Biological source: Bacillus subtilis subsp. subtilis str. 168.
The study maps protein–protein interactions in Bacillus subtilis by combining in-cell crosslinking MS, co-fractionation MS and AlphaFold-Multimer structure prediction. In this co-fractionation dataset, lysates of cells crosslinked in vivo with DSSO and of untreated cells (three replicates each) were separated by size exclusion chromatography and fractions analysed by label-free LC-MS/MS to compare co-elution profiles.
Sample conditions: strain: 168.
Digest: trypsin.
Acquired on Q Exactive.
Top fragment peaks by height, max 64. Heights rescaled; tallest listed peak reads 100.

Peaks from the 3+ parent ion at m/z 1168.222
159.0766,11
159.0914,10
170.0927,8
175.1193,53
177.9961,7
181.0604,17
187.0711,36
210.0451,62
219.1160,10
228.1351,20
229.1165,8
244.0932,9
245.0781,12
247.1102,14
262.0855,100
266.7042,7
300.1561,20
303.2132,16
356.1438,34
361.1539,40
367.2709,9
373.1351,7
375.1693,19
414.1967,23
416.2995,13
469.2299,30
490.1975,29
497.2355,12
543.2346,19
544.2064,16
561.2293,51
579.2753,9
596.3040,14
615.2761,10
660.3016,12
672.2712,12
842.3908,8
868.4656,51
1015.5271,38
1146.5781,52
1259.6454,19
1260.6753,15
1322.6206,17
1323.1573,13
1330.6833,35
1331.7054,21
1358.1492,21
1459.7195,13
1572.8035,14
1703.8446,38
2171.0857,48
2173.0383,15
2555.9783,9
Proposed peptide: DAINM(ox)VEAGADEVPEEIMLEAIMFGHEEIKR
Confidence: very high, 99%
PTMs: oxidation on M5
Calculated mass: 3501.6466 Da
Backbone bonds with an ion: 16 of 30
Source protein: Polyribonucleotide nucleotidyltransferase (pnp, P50849)
Location: 184-214
Organism: Bacillus subtilis
Stretches of unproven order: D1-A2, E7-I17, G25-E28
Peak identities: y1 at 175.1193, y2 at 303.2132, y3 at 416.2995, y7 at 868.4656, y8 at 1015.5271, y9 at 1146.5781, y10 at 1259.6454, y11 at 1330.6833, y12 at 1459.7195, y13 at 1572.8035, y14 at 1703.8446, b2 at 187.0711, b3 at 300.1561, b4 at 414.1967, b5 at 561.2293, b6 at 660.3016, b5-CH4SO at 497.2355, b5-NH3 at 544.2064, b6-CH4SO at 596.3040, a2 at 159.0766, M(ox)V-CO internal at 219.1160, IN internal at 228.1351, VE internal at 229.1165, GAD internal at 244.0932, DE internal at 245.0781, M(ox)V internal at 247.1102, NM(ox) internal at 262.0855, PEE internal at 356.1438, NM(ox)V internal at 361.1539, GADE internal at 373.1351, INM(ox) internal at 375.1693, PEEI internal at 469.2299, NM(ox)VE internal at 490.1975